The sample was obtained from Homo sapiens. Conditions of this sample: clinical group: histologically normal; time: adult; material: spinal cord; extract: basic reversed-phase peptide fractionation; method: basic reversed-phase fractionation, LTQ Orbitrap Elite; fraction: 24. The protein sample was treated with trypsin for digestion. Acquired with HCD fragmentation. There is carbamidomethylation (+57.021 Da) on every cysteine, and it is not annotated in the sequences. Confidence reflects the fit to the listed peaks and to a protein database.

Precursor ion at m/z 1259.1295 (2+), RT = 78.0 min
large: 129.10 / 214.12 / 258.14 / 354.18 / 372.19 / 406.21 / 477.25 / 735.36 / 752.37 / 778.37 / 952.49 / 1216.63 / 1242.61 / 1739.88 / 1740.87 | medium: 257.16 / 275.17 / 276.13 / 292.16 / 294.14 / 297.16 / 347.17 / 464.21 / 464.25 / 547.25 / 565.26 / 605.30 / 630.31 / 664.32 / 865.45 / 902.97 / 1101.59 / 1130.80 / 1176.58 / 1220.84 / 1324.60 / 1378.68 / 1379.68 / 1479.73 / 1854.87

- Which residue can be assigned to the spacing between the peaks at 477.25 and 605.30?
  The difference is 128.05, which corresponds to glutamine (Q), residue mass 128.06.

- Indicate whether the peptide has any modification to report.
  Yes. Present: carbamylation on the N-terminus.

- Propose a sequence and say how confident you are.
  {"(+43.01)-AVTGYKDPYTGQQISLFQAMQK": 0.99}

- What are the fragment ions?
  129.10 y1-H2O, 214.12 b2, 257.16 y2-H2O, 258.14 y2-NH3, 275.17 y2, 276.13 int(FQ), 292.16 int(YK), 297.16 b3-H2O, 347.17 int(FQA), 354.18 b4-H2O, 372.19 b4, 406.21 y3, 464.21 int(GYKD), 477.25 y4, 547.25 int(PYTGQ), 605.30 y5, 752.37 y6, 778.37 b7, 865.45 y7, 952.49 y8, 1324.60 b12, 1739.88 y15, 1740.87 y15 iso1, 1854.87 y16

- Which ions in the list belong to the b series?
  b2, b4, b7 and b12.

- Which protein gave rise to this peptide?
  Plectin (PLEC, Q15149), residues 2910 to 2931.

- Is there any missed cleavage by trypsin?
  Count: 1. Location: after K6.